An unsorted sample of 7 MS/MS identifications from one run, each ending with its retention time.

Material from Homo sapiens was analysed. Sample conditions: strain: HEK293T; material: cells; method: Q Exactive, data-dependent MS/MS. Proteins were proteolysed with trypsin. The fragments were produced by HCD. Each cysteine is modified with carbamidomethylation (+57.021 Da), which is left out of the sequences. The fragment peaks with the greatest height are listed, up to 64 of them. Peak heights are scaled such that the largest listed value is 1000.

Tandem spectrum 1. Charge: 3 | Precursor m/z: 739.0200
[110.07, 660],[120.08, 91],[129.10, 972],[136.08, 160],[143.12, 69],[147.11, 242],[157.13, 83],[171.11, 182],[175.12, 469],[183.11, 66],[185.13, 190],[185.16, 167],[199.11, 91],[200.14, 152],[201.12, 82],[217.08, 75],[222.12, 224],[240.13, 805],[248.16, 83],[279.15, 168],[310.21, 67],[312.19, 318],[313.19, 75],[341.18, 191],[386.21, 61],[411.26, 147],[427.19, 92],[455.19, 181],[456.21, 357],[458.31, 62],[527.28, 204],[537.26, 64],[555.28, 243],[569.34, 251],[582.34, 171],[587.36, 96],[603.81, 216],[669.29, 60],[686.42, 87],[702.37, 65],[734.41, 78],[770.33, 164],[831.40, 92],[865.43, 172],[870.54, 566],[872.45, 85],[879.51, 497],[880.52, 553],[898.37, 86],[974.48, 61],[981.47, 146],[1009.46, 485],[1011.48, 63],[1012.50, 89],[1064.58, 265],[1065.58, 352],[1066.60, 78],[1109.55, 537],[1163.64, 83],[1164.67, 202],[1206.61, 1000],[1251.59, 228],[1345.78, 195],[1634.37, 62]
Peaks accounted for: y1 = 175.12, y5 = 702.37, y6 = 865.43, y7 = 1012.50, y8 = 1109.55, y9 = 1206.61, y9++ = 603.81, b2 = 240.13, b3 = 341.18, b4 = 456.21, b5 = 555.28, b9 = 1009.46, b2-H2O = 222.12, b5-H2O = 537.26, a5 = 527.28, a9 = 981.47, int. TD = 217.08, int. STEH = 455.19, imm H = 110.07, imm F = 120.08, imm Y = 136.08
Peptide candidates: {"[Gln->pyro-Glu]-QKTDVSTEHPPFYYNIHR": 0.90}
RT: 119.6 min

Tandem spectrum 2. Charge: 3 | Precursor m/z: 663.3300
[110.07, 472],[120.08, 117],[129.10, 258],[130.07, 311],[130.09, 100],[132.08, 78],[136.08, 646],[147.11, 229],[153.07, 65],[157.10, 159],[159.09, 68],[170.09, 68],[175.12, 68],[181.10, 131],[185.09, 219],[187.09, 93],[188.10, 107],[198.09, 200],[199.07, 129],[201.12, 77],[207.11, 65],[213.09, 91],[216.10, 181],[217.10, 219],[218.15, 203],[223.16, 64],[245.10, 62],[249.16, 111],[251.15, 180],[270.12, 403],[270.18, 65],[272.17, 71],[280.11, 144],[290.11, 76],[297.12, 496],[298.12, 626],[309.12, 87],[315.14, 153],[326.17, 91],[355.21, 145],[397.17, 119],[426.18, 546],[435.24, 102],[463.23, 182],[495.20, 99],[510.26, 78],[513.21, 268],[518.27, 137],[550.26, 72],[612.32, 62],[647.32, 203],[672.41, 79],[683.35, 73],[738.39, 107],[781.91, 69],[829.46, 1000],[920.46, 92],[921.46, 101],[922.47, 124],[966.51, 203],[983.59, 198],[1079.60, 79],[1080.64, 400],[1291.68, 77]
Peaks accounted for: y1 = 147.11, y2 = 218.15, y3 = 355.21, y4 = 518.27, y7 = 829.46, y8 = 966.51, y9 = 1079.60, y11 = 1291.68, y13++ = 738.39, y14++ = 781.91, b2 = 298.12, b3 = 426.18, b4 = 513.21, y1-H2O = 129.10, y1-NH3 = 130.09, y2-NH3 = 201.12, b2-H2O = 280.11, b4-H2O = 495.20, a2 = 270.12, int. SP-CO = 157.10, int. SP = 185.09, int. QS-CO = 188.10, int. QS-H2O = 198.09, int. PD = 213.09, int. QS = 216.10, int. LH-CO = 223.16, int. LH = 251.15, int. WQ = 315.14, int. PDL = 326.17, int. PSPD = 397.17, int. PDLH = 463.23, int. PSPDL = 510.26, int. PTIYH = 612.32, int. PSPDLH = 647.32, int. PTIYHA = 683.35, imm H = 110.07, imm Y = 136.08, imm W = 159.09
Peptide candidates: {"[Gln->pyro-Glu]-QWQSPSPDLHPTIYHAK": 0.99}
RT: 133.2 min

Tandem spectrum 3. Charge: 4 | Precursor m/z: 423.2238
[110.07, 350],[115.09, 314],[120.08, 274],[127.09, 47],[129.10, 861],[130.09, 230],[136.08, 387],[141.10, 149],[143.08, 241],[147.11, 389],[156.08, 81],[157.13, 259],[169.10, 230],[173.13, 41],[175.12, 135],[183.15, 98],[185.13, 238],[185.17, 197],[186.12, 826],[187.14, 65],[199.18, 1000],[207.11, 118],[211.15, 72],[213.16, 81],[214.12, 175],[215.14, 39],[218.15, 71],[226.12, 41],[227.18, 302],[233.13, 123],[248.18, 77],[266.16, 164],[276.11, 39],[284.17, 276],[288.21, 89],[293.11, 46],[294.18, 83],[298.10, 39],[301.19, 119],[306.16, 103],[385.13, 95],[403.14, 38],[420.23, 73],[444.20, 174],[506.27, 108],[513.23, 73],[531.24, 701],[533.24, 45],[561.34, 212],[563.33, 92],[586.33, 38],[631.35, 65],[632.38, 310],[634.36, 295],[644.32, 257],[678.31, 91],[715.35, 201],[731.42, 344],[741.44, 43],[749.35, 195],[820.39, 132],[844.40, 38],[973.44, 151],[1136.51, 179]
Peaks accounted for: y1 = 147.11, y2 = 284.17, y3 = 444.20, y4 = 531.24, y5 = 644.32, y6 = 715.35, y7 = 844.40, y8 = 973.44, y9 = 1136.51, b2 = 227.18, y1-H2O = 129.10, y1-NH3 = 130.09, y2-H2O = 266.16, y4-H2O = 513.23, a2 = 199.18, int. SCH = 385.13, int. AGKY = 420.23, imm H = 110.07, imm Y = 136.08
Peptide candidates: {"LLAAGKYEEAISCHK": 0.99}
RT: 95.0 min

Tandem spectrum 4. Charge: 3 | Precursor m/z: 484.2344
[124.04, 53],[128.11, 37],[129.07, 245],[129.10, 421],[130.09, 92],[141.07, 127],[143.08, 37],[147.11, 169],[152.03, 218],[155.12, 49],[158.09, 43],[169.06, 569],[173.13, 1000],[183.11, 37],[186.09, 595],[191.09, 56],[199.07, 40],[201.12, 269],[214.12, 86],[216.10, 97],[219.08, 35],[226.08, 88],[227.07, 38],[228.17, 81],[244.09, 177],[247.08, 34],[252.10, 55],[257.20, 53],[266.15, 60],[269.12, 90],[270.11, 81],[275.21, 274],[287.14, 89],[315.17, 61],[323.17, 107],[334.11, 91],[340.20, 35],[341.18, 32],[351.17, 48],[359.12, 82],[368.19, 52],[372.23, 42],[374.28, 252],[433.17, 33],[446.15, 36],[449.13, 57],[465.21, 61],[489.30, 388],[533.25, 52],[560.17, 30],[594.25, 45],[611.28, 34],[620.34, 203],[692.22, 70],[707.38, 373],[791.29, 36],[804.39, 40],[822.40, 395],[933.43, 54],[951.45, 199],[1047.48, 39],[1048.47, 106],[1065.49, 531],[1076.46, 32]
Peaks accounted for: y1 = 147.11, y2 = 275.21, y3 = 374.28, y4 = 489.30, y5 = 620.34, y6 = 707.38, y7 = 822.40, y8 = 951.45, y9 = 1065.49, y9++ = 533.25, b2 = 186.09, b3 = 287.14, y1-H2O = 129.10, y1-NH3 = 130.09, y2-H2O = 257.20, y7-H2O = 804.39, y8-H2O = 933.43, y9-H2O = 1047.48, y9-NH3 = 1048.47, b2-NH3 = 169.06, b3-H2O = 269.12, b3-NH3 = 270.11, b4-H2O = 368.19, b6-H2O = 611.28, a2 = 158.09, int. TV-CO = 173.13, int. TV-H2O = 183.11, int. SM-CO = 191.09, int. TV = 201.12, int. VN = 214.12, int. NE-CO = 216.10, int. SM = 219.08, int. NE-H2O = 226.08, int. VK = 228.17, int. NE = 244.09, int. MD = 247.08, int. TVN = 315.17, int. DSM = 334.11, int. NED = 359.12, int. SMDV = 433.17, int. NEDS = 446.15, int. DSMD = 449.13
Peptide candidates: {"GQTVNEDSMDVKK": 0.99}
RT: 43.2 min

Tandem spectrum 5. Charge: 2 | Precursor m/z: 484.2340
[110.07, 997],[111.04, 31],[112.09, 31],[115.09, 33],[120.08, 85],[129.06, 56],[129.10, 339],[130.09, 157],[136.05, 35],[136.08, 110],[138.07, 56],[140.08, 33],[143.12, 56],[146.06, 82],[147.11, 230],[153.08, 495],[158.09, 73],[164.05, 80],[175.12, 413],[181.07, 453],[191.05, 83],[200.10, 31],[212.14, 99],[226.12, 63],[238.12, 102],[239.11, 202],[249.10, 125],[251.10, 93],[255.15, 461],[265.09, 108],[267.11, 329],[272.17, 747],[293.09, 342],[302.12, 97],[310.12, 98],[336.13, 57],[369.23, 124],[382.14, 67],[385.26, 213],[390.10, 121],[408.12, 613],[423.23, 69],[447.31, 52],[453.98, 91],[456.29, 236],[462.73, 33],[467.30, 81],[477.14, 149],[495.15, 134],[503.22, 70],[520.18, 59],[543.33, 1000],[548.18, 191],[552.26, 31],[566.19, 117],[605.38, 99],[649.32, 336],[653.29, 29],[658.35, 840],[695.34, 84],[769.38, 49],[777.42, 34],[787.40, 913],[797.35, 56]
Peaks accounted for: y1 = 175.12, y2 = 272.17, y3 = 385.26, y4 = 456.29, y5 = 543.33, y6 = 658.35, y7 = 787.40, b1 = 181.07, b2 = 310.12, y1-NH3 = 158.09, y2-NH3 = 255.15, y7-H2O = 769.38, a1 = 153.08, imm H = 110.07, imm R-NH3 = 112.09
Peptide candidates: {"[Carbamyl]-HEDSAIPR": 0.99}
RT: 45.3 min

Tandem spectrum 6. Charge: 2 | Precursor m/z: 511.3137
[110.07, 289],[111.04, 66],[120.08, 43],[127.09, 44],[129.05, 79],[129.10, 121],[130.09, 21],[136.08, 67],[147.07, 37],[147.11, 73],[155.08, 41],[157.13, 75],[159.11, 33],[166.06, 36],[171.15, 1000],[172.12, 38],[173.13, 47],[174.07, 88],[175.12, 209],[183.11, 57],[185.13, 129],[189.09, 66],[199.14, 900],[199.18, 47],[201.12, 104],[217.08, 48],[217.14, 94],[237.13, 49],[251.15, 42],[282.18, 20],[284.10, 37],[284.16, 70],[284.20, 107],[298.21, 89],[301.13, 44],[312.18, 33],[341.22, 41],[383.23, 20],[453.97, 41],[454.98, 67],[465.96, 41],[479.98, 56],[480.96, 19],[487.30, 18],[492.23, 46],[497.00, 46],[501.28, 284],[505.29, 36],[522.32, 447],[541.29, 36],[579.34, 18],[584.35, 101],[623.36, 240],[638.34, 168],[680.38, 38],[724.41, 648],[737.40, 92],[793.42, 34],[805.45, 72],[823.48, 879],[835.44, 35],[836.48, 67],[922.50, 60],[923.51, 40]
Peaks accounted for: y1 = 175.12, y2 = 312.18, y4 = 522.32, y5 = 623.36, y6 = 724.41, y7 = 823.48, b2 = 199.14, b3 = 298.21, y4-NH3 = 505.29, a2 = 171.15, int. VT-CO = 173.13, int. VT-H2O = 183.11, int. VT = 201.12, int. LH = 251.15, imm H = 110.07
Peptide candidates: {"VVVTTPLHR": 0.99}
RT: 64.3 min

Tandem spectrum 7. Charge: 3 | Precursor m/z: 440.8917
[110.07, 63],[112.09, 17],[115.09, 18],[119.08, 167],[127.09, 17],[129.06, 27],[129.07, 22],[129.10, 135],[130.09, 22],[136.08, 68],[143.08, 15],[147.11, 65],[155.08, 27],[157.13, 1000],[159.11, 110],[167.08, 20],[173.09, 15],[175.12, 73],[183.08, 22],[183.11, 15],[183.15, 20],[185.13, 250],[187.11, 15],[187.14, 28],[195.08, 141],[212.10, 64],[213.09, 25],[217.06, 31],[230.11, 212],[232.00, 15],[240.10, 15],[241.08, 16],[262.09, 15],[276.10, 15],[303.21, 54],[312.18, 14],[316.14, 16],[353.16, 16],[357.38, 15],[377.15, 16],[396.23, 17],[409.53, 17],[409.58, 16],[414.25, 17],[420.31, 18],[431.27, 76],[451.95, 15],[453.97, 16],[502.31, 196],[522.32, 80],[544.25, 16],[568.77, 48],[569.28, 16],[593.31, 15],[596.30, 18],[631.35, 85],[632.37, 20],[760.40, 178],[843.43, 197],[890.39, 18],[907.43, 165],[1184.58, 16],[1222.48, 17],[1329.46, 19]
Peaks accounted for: y1 = 147.11, y2 = 303.21, y3 = 431.27, y4 = 502.31, y5 = 631.35, y6 = 760.40, y7 = 907.43, y9++ = 568.77, b2 = 185.13, b8 = 890.39, y1-H2O = 129.10, y1-NH3 = 130.09, y3-NH3 = 414.25, y7-CH4SO = 843.43, a2 = 157.13, int. TQ-H2O = 212.10, int. TQ = 230.11, int. QM[Oxidation] = 276.10, int. TQM[Oxidation] = 377.15, imm R-NH3 = 112.09
Peptide candidates: {"ALTQM[Oxidation]EEAQRK": 0.99}
RT: 29.8 min